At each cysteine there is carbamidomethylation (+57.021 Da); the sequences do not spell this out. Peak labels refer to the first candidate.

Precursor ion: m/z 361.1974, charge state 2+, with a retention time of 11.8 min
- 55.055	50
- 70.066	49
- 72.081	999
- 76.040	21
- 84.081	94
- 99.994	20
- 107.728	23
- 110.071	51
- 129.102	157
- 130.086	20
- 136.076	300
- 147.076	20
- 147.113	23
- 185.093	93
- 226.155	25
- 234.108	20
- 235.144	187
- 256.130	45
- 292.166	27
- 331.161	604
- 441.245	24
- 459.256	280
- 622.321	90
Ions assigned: y1 = 76.04 | y2 = 147.08 | y3 = 234.11 | y4 = 331.16 | y5 = 459.26 | y6 = 622.32 | y5-H2O = 441.25 | a2 = 235.14 | int. PS = 185.09 | int. KP = 226.16 | int. PSA = 256.13 | int. YK = 292.17 | imm P = 70.07 | imm V = 72.08 | imm K-NH3 = 84.08 | imm Y = 136.08
Peptide call: VYKPSAG [almost certain]
Formula: C33H52N8O10
Share of listed intensity explained: 89%
Cleavages seen: 6 of 6
Neutral mass: 720.380 Da
Peptide ends: one end was not made by the enzyme
Order taken from the database: none

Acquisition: Species sampled: Homo sapiens. Protein cleavage by trypsin. MS used: Q Exactive HF.